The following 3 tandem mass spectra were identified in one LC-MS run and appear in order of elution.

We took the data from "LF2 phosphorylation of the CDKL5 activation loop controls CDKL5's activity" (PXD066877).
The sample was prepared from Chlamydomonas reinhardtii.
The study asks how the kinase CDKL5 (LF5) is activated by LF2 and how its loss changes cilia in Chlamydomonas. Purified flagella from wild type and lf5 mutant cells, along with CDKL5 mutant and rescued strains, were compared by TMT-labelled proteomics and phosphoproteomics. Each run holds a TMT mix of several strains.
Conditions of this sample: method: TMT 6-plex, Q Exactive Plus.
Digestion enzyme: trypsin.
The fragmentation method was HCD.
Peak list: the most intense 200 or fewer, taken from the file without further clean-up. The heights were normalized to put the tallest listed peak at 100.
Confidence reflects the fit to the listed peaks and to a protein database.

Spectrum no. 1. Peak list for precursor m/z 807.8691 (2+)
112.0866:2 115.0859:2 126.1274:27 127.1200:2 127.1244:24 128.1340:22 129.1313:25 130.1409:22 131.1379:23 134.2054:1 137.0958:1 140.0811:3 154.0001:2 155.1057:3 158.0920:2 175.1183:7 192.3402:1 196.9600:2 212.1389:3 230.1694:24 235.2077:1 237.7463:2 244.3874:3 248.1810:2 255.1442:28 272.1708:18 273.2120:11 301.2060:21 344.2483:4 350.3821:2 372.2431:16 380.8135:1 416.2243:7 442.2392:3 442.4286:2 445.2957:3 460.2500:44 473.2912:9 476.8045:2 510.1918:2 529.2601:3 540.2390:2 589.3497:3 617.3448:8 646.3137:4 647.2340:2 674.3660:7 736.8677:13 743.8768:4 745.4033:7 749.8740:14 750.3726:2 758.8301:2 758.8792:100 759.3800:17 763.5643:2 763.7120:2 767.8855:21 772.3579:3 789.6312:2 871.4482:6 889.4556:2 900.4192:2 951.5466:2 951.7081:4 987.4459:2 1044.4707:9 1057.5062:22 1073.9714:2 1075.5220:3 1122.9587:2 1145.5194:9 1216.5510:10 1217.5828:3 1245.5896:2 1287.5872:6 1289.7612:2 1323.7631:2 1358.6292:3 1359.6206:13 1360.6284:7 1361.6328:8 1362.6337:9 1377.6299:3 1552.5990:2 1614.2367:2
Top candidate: [+229.1629]-AATGSGAGS[+79.9663]ADSTPR, probability 98%
Identified fragments: Imm-R-NH3 112.0866, reporter ion 126.1274, reporter ion 127.1200, reporter ion 127.1244, reporter ion 128.1340, reporter ion 129.1313, reporter ion 130.1409, reporter ion 131.1379, y1-NH3 158.0920, y1 175.1183, intact tag 230.1694, y2-NH3 255.1442, y2 272.1708, a1 273.2120, b1 301.2060, a2 344.2483, b2 372.2431, y4-H2O 442.2392, a3 445.2957, y4 460.2500, b3 473.2912, a5 589.3497, b5 617.3448, y6 646.3137, b6 674.3660, b7 745.4033, precursor-H3PO4++ 758.8792, precursor-H3PO4++ 13C 759.3800, y8-H3PO4 772.3579, b9-H3PO4 871.4482, y10-H3PO4 900.4192, y11-H3PO4 987.4459, y12-H3PO4 1044.4707, b11-H3PO4 1057.5062, y13-H3PO4 1145.5194, y14-H3PO4 1216.5510, b13-H3PO4 1245.5896

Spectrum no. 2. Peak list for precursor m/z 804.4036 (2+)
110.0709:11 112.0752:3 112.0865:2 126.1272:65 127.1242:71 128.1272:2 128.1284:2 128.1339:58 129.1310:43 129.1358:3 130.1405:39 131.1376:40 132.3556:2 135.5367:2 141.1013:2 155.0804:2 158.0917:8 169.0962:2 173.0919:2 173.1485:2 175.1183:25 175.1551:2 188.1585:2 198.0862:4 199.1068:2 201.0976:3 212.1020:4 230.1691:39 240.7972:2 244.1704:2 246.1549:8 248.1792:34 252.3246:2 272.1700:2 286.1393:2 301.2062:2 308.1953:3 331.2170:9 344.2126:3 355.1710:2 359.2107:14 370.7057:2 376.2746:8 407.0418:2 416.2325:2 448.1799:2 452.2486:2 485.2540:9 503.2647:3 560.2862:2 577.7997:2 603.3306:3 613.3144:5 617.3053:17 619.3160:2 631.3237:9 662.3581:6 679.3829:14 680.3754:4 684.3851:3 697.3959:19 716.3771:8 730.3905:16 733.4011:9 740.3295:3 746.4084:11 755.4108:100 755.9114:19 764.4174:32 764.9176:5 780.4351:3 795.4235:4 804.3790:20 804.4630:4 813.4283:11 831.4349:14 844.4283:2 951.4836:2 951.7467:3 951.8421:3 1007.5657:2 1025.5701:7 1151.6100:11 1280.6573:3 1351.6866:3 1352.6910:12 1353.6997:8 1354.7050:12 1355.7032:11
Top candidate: [+229.1629]-EGSGAVT[+79.9663]PPLGSAR, probability 95%
Identified fragments: Imm-R-NH3 112.0865, reporter ion 126.1272, reporter ion 127.1242, reporter ion 128.1272, reporter ion 128.1284, reporter ion 128.1339, reporter ion 129.1310, reporter ion 129.1358, reporter ion 130.1405, reporter ion 131.1376, y1-NH3 158.0917, y1 175.1183, intact tag 230.1691, y2 246.1549, int(PPL) 308.1953, a1 331.2170, b1 359.2107, b2 416.2325, int(PPLGS) 452.2486, b3-H2O 485.2540, b3 503.2647, b4 560.2862, a5 603.3306, b5-H2O 613.3144, b5 631.3237, y7-H2O 679.3829, y7-NH3 680.3754, y7 697.3959, b6 730.3905, precursor-H3PO4++ 755.4108, precursor-H3PO4++ 13C 755.9114, y8-H3PO4 780.4351, b7-H3PO4 813.4283, y11-H3PO4 1007.5657, y13-H3PO4 1151.6100

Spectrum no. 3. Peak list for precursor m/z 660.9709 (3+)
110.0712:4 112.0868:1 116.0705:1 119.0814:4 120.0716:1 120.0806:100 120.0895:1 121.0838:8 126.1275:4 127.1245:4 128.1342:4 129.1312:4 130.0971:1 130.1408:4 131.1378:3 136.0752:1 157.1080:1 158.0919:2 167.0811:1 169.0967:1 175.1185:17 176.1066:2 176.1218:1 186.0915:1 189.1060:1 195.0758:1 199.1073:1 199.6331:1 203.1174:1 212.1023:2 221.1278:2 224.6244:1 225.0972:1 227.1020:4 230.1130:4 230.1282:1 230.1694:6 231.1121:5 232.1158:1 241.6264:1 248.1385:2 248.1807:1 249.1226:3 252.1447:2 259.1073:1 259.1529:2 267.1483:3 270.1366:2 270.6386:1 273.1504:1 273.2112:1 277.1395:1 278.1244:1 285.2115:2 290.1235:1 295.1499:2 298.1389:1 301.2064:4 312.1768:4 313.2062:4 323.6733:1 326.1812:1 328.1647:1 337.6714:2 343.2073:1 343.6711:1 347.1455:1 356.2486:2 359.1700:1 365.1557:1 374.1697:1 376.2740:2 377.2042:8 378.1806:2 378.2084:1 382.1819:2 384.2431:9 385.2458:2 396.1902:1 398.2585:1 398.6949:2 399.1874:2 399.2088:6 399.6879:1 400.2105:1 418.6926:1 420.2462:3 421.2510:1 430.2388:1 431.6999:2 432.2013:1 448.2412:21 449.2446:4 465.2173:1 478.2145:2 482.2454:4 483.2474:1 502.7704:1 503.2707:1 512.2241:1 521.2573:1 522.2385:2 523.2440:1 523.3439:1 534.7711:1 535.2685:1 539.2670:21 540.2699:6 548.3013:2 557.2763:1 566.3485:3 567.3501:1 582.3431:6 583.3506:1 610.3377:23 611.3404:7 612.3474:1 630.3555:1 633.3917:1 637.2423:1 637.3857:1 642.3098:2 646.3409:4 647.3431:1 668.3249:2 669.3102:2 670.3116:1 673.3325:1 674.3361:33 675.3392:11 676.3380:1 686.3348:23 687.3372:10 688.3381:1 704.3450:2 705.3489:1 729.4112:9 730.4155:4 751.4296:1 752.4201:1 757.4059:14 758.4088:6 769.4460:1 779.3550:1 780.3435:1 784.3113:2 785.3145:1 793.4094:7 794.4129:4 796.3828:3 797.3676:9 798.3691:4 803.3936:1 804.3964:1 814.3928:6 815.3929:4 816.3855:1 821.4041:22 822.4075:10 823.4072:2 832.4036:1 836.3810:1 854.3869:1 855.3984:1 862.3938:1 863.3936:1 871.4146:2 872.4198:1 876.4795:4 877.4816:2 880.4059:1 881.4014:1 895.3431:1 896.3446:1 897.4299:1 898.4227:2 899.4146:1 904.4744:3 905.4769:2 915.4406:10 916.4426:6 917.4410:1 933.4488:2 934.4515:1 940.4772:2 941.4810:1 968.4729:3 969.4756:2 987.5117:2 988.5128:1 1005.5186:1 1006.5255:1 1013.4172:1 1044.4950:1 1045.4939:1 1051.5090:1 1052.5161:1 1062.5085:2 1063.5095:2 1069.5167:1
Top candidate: [+229.1629]-M[+15.9949]APEFFTQFGT[+79.9663]SHR, probability 98%
Identified fragments: Imm-H 110.0712, Imm-R-NH3 112.0868, Imm-F 120.0806, Imm-F 13C 121.0838, reporter ion 126.1275, reporter ion 127.1245, reporter ion 128.1342, reporter ion 129.1312, reporter ion 130.1408, reporter ion 131.1378, y1-H2O 157.1080, y1-NH3 158.0919, int(AP) 169.0967, y1 175.1185, y1 13C 176.1218, int(PE-CO) 199.1073, int(TQ-H2O) 212.1023, int(FT-CO) 221.1278, int(SH) 225.0972, int(PE) 227.1020, int(TQ) 230.1130, intact tag 230.1694, int(FT-H2O) 231.1121, int(FT-H2O) 13C 232.1158, y4-H3PO4++ 241.6264, int(FT) 249.1226, y5-H3PO4++ 270.1366, y5-H3PO4++ 13C 270.6386, y2-NH3 295.1499, int(APE) 298.1389, y2 312.1768, y6-H3PO4++ 343.6711, int(PEF) 374.1697, b1 377.2042, int(FFT-H2O) 378.1806, b1 13C 378.2084, y3-NH3 382.1819, b2-CH4SO 384.2431, b2-CH4SO 13C 385.2458, int(FFT) 396.1902, y3 399.2088, y3 13C 400.2105, a2 420.2462, a2 13C 421.2510, b2 448.2412, b2 13C 449.2446, y4-H3PO4 482.2454, y4-H3PO4 13C 483.2474, y5-H3PO4 539.2670, y5-H3PO4 13C 540.2699, b4-CH4SO 610.3377, b4-CH4SO 13C 611.3404, b4-CH4SO 13C2 612.3474, y5 637.2423, a4 646.3409, a4 13C 647.3431, b4 674.3361, b4 13C 675.3392, b4 13C2 676.3380, y6-H3PO4 686.3348, y6-H3PO4 13C 687.3372, y6-H3PO4 13C2 688.3381, b5-CH4SO 757.4059, b5-CH4SO 13C 758.4088, y6 784.3113, y6 13C 785.3145, a5 793.4094, a5 13C 794.4129, b5-H2O 803.3936, b5-H2O 13C 804.3964, y7-H3PO4 814.3928, y7-H3PO4 13C 815.3929, b5 821.4041, b5 13C 822.4075, b5 13C2 823.4072, y7-NH3 895.3431, y7-NH3 13C 896.3446, b6-CH4SO 904.4744, b6-CH4SO 13C 905.4769, y8-H3PO4 915.4406, y8-H3PO4 13C 916.4426, y8-H3PO4 13C2 917.4410, a6 940.4772, a6 13C 941.4810, b6 968.4729, b6 13C 969.4756, b7-CH4SO 1005.5186, b7-CH4SO 13C 1006.5255, y8 1013.4172, b7-H2O 1051.5090, b7-H2O 13C 1052.5161, y9-H3PO4 1062.5085, y9-H3PO4 13C 1063.5095, b7 1069.5167